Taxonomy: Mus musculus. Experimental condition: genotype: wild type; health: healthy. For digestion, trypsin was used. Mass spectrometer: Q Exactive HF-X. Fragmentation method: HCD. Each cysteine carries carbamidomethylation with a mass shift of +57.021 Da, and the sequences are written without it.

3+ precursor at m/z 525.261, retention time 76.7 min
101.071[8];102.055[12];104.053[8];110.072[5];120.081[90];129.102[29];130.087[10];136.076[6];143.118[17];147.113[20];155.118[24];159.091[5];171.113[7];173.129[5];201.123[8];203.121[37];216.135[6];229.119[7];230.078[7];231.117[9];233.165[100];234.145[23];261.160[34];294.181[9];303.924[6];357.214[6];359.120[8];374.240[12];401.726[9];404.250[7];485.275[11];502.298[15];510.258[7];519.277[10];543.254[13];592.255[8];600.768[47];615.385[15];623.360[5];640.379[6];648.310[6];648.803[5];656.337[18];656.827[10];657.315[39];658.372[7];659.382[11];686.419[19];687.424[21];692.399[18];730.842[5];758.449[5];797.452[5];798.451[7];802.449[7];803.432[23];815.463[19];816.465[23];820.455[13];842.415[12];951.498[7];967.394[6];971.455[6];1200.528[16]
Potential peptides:
- LFIN(deam)NEWHDAVSK (95%)
- LFINN(deam)EWHDAVSK (5%)
Modifications: deamidation on N4; Calculated mass: 1572.7573 Da; Matched intensity: 61%; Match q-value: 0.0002; Protein match: Aldehyde dehydrogenase X, mitochondrial (Aldh1b1, Q9CZS1); Residues: 41-53; Organism: Mus musculus; Measured neutral mass: 1572.761 Da
What each peak is under the best match: {"y1": 147.113, "y2": 234.145, "y4": 404.250, "y5": 519.277, "y6": 656.337, "y7": 842.415, "y8": 971.455, "y9 2+": 543.254, "y10": 1200.528, "y10 2+": 600.768, "y11 2+": 657.315, "y12 2+": 730.842, "b2": 261.160, "b3": 374.240, "y1-H2O": 129.102, "y1-NH3": 130.087, "y2-H2O": 216.135, "y10-NH3 2+": 592.255, "y11-H2O 2+": 648.310, "y11-NH3 2+": 648.803, "a2": 233.165, "int. AV-CO": 143.118, "int. AV": 171.113, "int. IN(deam)-CO": 201.123, "int. IN(deam)": 229.119, "int. N(deam)N": 230.078, "int. N(deam)NE": 359.120, "Imm-E": 102.055, "Imm-H": 110.072, "Imm-F": 120.081, "Imm-W": 159.091}